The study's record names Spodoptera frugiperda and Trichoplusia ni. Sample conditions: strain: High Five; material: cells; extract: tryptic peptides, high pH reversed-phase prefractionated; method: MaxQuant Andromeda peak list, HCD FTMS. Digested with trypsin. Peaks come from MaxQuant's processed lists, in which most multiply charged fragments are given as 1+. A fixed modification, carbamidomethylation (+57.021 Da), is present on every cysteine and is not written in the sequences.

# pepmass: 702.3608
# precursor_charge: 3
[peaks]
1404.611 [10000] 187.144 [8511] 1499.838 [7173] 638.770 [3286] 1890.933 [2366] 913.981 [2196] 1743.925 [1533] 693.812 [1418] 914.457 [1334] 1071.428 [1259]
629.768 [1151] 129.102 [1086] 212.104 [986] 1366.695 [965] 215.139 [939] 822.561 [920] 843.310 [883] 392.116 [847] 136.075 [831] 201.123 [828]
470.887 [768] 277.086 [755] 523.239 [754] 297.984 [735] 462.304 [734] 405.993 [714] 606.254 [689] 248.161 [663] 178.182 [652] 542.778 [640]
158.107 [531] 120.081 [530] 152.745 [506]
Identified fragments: 248.161 -> y2 | 1499.838 -> y13 | 1743.925 -> y15 | 1890.933 -> y16 | 215.139 -> b2 | 606.254 -> b5 | 129.102 -> y1-H2O | 187.144 -> a2 | 392.116 -> int M[Oxidation]ED
Ranking:
  TLM[Oxidation]EDPNIDKDILETITK - 0.60
  something unlisted - 0.40
Precursor neutral mass: 2104.061 Da